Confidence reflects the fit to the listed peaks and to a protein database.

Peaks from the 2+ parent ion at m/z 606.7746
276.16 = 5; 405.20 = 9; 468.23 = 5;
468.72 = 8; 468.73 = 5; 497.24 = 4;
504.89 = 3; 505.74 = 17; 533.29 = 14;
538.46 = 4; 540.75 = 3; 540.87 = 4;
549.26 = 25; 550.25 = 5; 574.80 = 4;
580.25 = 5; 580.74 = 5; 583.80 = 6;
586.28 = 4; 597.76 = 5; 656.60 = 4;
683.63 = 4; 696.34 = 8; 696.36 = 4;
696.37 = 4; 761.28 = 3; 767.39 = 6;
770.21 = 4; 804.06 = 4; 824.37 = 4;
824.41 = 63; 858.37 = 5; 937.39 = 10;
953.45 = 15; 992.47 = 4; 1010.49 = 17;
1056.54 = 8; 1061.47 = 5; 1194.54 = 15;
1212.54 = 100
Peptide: N[+0.9840]SGEGAYKEQ[+0.9840]K [0.98]
Modified residues: deamidation on N1 and deamidation on Q10; Calculated monoisotopic mass: 1211.5306 Da; Backbone bonds with an ion: 9 of 10; Protein match: RHS repeat-associated core domain-containing protein (D1632_15395, A0A3M7L9P9); Observed mass: 1211.535 Da
Peak assignments: precursor (1212.54), y7 (824.41), y10 2+ (549.26), y9 2+ (505.74), y9 (1010.49), y8 (953.45), y4 (533.29), b9 (937.39), y3 (405.20), y8-NH3 2+ (468.72), y6 (767.39), precursor-H2O 2+ (597.76), y2 (276.16), y8-H2O 2+ isotope (468.73), YKEQ[+0.9840] internal (550.25), y8-H2O 2+ (468.23), y9-H2O (992.47), y5 (696.36), y10-NH3 2+ (540.75)

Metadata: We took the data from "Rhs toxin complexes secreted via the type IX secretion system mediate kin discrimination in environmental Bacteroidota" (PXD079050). Sample organism: Chryseobacterium nematophagum. Sample conditions: material: culture supernatant (secreted proteins); genotype: wild type; time: overnight culture; extract: TCA precipitation. The digesting enzyme was trypsin. The data come from timsTOF HT.